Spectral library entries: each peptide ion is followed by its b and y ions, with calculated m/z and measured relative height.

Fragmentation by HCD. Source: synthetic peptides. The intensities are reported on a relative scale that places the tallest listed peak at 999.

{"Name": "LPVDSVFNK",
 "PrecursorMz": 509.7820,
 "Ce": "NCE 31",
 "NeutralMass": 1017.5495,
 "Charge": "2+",
 "mzs": [453.240,709.352,808.420,905.473,594.325,211.144,408.224,261.156,147.113,507.293,425.239,310.213,611.340,512.271,872.451,758.408],
 "intensities": [999,522,387,249,157,140,129,111,57,33,20,17,15,12,4,4],
 "ion": ["y8++","y6","y7","y8","y5","b2","y3","y2","y1","y4","b4","b3","b6","b5","b8","b7"]}

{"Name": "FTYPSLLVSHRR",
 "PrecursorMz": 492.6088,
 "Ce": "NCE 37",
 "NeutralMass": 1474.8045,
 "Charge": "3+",
 "mzs": [532.820,614.352,175.119,484.293,664.875,249.123,654.379,440.777,555.311,384.235,767.464,967.580,1064.632,327.693,468.279,278.159,880.548,331.220],
 "intensities": [999,379,270,223,152,109,61,59,57,49,43,34,29,22,20,13,13,7],
 "ion": ["y9++","y10++","y1","y8++","y11++","b2","y5","y7++","y4","y6++","y6","y8","y9","y5++","y3","y4++","y7","y2"]}

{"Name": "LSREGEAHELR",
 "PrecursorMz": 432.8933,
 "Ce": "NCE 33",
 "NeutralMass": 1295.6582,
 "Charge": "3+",
 "mzs": [417.246,277.656,592.294,672.331,313.174,743.368,554.305,288.203,548.778,505.239,175.119,440.717,625.342,406.206,1096.549,543.289,201.123],
 "intensities": [999,997,982,820,742,600,492,449,381,218,204,193,158,127,100,99,50],
 "ion": ["y3","y4++","y10++","b6","y5++","b7","y4","y2","y9++","b9++","y1","b8++","y5","y7++","y9","b5","b2"]}

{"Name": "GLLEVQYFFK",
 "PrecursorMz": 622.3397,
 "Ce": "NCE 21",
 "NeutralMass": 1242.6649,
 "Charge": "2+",
 "mzs": [537.287,960.483,831.440,732.372,284.197,1073.567,413.239,171.113,604.313,294.181,512.308,441.250,147.113,950.498,640.366,803.430,1097.567,593.829,416.224],
 "intensities": [999,925,687,493,479,418,391,348,286,195,190,138,132,83,77,56,49,39,29],
 "ion": ["y8++","y7","y6","y5","b3","y8","b4","b2","y4","y2","b5","y3","y1","b8","b6","b7","b9","y9++","y6++"]}

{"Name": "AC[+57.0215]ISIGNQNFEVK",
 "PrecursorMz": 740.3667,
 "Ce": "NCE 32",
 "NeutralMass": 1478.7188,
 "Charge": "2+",
 "mzs": [232.075,935.458,1135.574,147.113,1048.542,1248.658,345.159,522.292,878.437,432.191,636.335,246.181,764.394,375.224,1105.510],
 "intensities": [999,826,631,374,259,227,193,168,132,109,90,86,49,43,37],
 "ion": ["b2","y8","y10","y1","y9","y11","b3","y4","y7","b4","y5","y2","y6","y3","b10"]}

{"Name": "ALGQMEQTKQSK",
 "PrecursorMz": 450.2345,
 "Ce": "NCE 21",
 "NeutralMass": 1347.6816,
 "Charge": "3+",
 "mzs": [582.788,185.128,639.330,490.247,554.277,979.488,242.150,848.447,147.113],
 "intensities": [999,107,71,67,40,14,13,12,10],
 "ion": ["y10++","b2","y11++","y8++","y9++","y8","b3","y7","y1"]}

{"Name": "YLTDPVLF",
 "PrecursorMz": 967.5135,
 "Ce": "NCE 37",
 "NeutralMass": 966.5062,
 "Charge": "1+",
 "mzs": [277.155,279.170,493.229,475.292,378.202,590.282,166.086,689.350],
 "intensities": [999,533,234,155,132,118,118,66],
 "ion": ["b2","y2","b4","y4","b3","b5","y1","b6"]}